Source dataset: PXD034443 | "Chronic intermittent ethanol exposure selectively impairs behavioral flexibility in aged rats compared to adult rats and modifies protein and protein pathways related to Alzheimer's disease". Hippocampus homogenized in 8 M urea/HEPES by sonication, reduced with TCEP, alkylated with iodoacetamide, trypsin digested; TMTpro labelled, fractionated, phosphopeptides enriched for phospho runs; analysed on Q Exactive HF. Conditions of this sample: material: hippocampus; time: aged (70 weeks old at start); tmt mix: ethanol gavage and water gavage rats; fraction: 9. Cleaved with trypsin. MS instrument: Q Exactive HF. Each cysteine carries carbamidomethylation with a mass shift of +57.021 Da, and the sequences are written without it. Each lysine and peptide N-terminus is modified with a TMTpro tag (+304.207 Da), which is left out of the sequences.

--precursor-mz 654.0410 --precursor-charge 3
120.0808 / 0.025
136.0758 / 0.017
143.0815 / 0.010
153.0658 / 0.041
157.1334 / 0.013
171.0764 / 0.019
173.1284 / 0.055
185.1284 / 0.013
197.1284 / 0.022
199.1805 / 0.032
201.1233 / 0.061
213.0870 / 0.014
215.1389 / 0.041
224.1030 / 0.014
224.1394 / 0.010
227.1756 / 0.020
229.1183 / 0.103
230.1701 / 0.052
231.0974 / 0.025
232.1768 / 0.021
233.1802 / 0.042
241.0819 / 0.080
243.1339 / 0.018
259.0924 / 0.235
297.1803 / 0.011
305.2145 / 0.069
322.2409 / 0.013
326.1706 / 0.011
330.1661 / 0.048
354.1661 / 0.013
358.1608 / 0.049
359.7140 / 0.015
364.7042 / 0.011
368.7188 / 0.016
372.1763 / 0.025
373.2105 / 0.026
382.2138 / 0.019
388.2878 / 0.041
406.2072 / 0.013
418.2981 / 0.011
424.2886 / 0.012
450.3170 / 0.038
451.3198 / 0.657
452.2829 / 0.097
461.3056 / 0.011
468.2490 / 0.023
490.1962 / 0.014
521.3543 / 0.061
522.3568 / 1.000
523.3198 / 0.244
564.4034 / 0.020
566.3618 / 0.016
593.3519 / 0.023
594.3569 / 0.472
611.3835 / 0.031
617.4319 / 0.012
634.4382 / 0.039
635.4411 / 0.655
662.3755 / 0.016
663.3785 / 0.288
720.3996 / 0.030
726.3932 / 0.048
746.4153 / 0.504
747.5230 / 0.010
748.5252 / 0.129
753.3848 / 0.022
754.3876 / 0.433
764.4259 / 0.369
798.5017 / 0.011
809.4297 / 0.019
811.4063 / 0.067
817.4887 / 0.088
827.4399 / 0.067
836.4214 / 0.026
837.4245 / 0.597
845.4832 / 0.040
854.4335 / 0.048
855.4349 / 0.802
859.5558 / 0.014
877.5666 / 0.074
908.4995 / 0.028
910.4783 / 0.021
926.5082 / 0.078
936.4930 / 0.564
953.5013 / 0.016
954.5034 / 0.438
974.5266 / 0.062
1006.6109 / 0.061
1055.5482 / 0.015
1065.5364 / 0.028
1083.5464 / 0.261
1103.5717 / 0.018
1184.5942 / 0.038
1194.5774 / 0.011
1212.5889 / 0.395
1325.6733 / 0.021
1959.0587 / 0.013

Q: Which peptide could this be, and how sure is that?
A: FAACTVEEILAK, probability 0.99

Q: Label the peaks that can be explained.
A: imm. F = 120.0808, internal AA = 143.0815, internal LA-CO = 157.1334, internal TV-CO = 173.1284, internal LA = 185.1284, internal IL-CO = 199.1805, internal TV = 201.1233, internal EI-CO = 215.1389, internal IL = 227.1756, internal VE = 229.1183, internal EE-CO = 231.0974, internal EE-H2O = 241.0819, internal EI = 243.1339, internal EE = 259.0924, cleaved tag = 305.2145, internal TVE = 330.1661, internal EEI-H2O = 354.1661, internal VEE = 358.1608, internal EEI = 372.1763, a1 = 424.2886, y1 = 451.3198, b1 = 452.2829, internal CTVE = 490.1962, y2 = 522.3568, b2 = 523.3198, a3 = 566.3618, b3 = 594.3569, y3-H2O = 617.4319, y3 = 635.4411, a4 = 726.3932, y4 = 748.5252, b4 = 754.3876, a5 = 827.4399, b5-H2O = 837.4245, b5 = 855.4349, y5-H2O = 859.5558, y5 = 877.5666, a6 = 926.5082, b6-H2O = 936.4930, b6 = 954.5034, y6 = 1006.6109, a7 = 1055.5482, b7-H2O = 1065.5364, b7 = 1083.5464, a8 = 1184.5942, b8-H2O = 1194.5774, b8 = 1212.5889, b9 = 1325.6733

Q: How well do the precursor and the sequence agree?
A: Since the calculated m/z is 654.0405, the error works out to +0.8 ppm.

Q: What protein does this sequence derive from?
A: Tankyrase 1 binding protein 1 (Tnks1bp1, D3ZF26), residues 151 to 162.

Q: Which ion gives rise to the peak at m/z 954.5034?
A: The ion observed at m/z 954.5034 is b6. It represents the first 6 residues (FAACTV), charge 1+.

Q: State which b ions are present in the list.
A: b1, b2, b3, b4, b5, b6, b7, b8 and b9.